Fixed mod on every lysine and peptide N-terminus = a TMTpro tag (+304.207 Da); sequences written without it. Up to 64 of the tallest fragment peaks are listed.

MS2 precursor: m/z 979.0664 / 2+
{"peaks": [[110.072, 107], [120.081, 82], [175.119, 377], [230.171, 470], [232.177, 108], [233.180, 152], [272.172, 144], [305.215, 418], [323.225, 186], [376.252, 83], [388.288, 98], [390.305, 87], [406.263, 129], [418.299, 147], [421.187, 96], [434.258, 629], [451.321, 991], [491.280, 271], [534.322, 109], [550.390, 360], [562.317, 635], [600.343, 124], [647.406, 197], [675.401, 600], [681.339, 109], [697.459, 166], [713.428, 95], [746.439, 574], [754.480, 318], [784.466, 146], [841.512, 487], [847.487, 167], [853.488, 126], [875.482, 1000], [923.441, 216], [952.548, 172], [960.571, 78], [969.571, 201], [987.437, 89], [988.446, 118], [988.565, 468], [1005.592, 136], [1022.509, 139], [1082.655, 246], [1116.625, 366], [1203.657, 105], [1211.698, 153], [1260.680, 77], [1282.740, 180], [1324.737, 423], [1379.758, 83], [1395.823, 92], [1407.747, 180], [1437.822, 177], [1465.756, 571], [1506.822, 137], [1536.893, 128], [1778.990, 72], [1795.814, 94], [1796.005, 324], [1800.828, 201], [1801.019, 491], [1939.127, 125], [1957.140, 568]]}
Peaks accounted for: y1 451.321 | y2 550.390 | y3 697.459 | y4 754.480 | y5 841.512 | y6 969.571 | y7 1082.655 | y8 1211.698 | y9 1282.740 | y10 1395.823 | b1 434.258 | b2 562.317 | b3 675.401 | b4 746.439 | b5 875.482 | b6 988.565 | b7 1116.625 | b8 1203.657 | b9 1260.680 | b10 1407.747 | b11 1506.822 | y6-NH3 952.548 | a1 406.263 | a2 534.322 | a3 647.406 | a5 847.487 | a6 960.571 | a10 1379.758 | precursor 1957.140 | immonium F 120.081 | whole tag 305.215
Call: EQLAELQSGFVK
Confidence: firm, 99%
PTMs: only the fixed ones
Molecular formula: C76[13C]14H147N17[15N]4O26
Calculated monoisotopic mass: 1956.1177 Da
Error: +0.3 ppm
Explained intensity: 62%
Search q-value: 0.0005
Protein: Golgin subfamily A member 2 (GOLGA2, Q08379)
Taxon: Homo sapiens
Precursor neutral mass: 1956.118 Da

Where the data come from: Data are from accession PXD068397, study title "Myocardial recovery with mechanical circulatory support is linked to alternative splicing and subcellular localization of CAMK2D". The biological material was derived from Homo sapiens. Proteins were subjected to digestion with trypsin. Data acquired on Q Exactive HF-X. Fragment peaks have been charge-reduced to 1+ wherever their charge could be determined.